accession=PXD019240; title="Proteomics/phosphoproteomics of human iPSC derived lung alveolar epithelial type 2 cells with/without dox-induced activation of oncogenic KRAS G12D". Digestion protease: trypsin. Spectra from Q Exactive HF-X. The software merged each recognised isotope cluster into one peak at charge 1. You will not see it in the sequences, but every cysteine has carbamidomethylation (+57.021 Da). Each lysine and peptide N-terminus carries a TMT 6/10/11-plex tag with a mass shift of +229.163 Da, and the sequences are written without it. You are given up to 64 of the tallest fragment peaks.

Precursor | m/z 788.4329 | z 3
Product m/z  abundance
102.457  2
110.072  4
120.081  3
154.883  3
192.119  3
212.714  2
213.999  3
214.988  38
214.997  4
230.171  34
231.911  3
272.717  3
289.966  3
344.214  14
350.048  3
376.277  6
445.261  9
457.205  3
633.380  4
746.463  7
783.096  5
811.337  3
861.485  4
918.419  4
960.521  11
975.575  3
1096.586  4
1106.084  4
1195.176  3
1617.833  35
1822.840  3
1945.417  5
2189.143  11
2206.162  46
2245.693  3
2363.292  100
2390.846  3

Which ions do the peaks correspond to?
y1 = 376.277, y3 = 633.380, y4 = 746.463, y5 = 861.485, b1 = 344.214, b2 = 445.261, b6 = 918.419, b10 = 1617.833, prec = 2363.292, whole tag = 230.171

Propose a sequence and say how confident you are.
NTPCSENKLDIQEK [confident, 99%]

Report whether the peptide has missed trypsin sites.
Cleavage did not occur after K8; the total is 1.

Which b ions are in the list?
b1, b2, b6 and b10.